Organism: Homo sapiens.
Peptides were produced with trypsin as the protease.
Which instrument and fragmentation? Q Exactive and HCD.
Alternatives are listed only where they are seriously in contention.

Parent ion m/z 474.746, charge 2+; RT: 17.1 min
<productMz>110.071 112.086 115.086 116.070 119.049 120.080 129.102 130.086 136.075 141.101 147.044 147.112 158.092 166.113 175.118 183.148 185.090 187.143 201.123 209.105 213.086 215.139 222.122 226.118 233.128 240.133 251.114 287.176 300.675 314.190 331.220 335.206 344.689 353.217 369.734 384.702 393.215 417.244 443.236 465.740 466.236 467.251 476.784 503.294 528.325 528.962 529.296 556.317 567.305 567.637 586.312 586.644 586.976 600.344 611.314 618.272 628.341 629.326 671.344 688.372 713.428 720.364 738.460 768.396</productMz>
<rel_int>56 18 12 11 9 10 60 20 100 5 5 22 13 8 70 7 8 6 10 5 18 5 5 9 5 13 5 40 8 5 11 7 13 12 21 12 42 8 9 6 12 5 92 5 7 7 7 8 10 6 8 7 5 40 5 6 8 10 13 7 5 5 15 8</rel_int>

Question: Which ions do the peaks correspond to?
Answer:
* 175.118 = y(1) +R
* 331.220 = y(2) +R
* 287.176 = y(4) 2+ +LE
* 688.372 = y(5) +D
* 344.689 = y(5) 2+
* 393.215 = y(6) 2+ +P
* 618.272 = b(5)
* 158.092 = y(1)-NH3
* 314.190 = y(2)-NH3
* 443.236 = y(3)-NH3
* 556.317 = y(4)-NH3
* 671.344 = y(5)-NH3
* 768.396 = y(6)-NH3
* 384.702 = y(6)-NH3 2+
* 233.128 = a(2)
* 465.740 = p-H2O 2+
* 466.236 = p-NH3 2+
* 611.314 = int PDLER
* 112.086 = R-NH3 immonium
* 136.075 = Y immonium

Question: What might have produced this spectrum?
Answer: YPDLERR 0.99

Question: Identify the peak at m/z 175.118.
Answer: Peak m/z 175.118 -> y(1): the last residue (R), charge 1+.

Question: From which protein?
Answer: PHD finger protein 10 (PHF10, Q8WUB8), residues 107 to 113.

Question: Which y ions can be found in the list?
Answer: y1, y2, y4, y5 and y6.

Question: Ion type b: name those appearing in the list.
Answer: b5.